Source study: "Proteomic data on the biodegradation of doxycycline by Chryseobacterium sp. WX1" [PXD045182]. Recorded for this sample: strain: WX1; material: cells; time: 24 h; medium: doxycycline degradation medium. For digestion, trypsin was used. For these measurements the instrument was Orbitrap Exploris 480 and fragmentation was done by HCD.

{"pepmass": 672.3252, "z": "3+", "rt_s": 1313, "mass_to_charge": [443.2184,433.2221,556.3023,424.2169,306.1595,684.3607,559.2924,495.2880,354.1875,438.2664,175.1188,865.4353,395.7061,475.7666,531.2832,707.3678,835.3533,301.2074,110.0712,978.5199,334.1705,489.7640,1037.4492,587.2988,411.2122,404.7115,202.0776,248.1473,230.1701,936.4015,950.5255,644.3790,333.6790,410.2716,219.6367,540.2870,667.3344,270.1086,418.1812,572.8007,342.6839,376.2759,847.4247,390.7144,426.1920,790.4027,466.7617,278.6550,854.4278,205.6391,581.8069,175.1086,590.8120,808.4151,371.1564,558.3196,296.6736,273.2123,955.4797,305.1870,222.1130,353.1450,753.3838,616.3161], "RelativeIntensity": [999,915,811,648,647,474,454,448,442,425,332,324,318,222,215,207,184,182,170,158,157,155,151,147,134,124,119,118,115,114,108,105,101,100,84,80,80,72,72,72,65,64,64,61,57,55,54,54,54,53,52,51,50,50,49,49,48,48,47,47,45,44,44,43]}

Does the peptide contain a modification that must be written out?
Yes, specifically a TMT 6/10/11-plex tag on the N-terminus and trioxidation on C11.

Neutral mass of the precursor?
Multiplying (m/z − 1.00728) by 3 gives a neutral mass of 2013.954 Da.

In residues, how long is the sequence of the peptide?
16 amino acid residues.

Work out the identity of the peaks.
ion	m/z
y1	175.12
y2	306.16
y3	443.22
y3++	222.11
y4	556.30
y4++	278.66
y5	684.36
y5++	342.68
y6	835.35
y6++	418.18
y7	936.40
y8	1037.45
b1	301.21
b2	438.27
b2++	219.64
b3	495.29
b3++	248.15
b4++	296.67
b5	707.37
b5++	354.19
b6	808.42
b6++	404.71
b7	865.44
b7++	433.22
b8	978.52
b8++	489.76
b9++	540.29
b10++	590.81
y3-NH3	426.19
y5-NH3	667.33
y5-NH3++	334.17
b6-H2O	790.40
b6-H2O++	395.71
b7-H2O	847.42
b7-H2O++	424.22
b9-H2O++	531.28
b10-H2O++	581.81
a1	273.21
a2	410.27
a8	950.53
int. GPD	270.11
int. GPDT	371.16
imm. H	110.07
tag ion	230.17

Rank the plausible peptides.
[TMT6plex]-AHGPDTGITTC[Trioxidation]QLHMR 90%